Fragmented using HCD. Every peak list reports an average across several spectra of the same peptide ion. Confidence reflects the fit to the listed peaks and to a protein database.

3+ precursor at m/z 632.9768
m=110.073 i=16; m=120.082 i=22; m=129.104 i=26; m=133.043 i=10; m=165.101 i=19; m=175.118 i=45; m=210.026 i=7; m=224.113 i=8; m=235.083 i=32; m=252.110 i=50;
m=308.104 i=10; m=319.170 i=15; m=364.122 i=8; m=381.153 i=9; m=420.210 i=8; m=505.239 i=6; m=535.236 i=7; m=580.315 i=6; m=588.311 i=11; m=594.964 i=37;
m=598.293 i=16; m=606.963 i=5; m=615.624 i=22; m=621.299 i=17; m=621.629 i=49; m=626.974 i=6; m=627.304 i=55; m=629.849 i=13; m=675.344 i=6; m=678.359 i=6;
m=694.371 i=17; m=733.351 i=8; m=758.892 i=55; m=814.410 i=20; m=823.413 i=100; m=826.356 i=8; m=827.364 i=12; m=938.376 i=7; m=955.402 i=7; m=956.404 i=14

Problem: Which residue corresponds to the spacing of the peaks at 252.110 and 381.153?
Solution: Gap 129.043: glutamate (E), residue mass 129.043.

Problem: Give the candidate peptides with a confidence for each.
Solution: NHEEEVNTLRSQLGDR, 0.99

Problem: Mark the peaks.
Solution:
* 110.073 = imm H
* 175.118 = y1
* 224.113 = a2
* 235.083 = b2-NH3
* 252.110 = b2
* 364.122 = b3-NH3
* 381.153 = b3
* 580.315 = y10++
* 588.311 = y5
* 594.964 = y15+++
* 626.974 = p-H2O+++
* 627.304 = p-NH3+++
* 629.849 = y11++
* 675.344 = y6
* 694.371 = y12++
* 758.892 = y13++
* 823.413 = y14++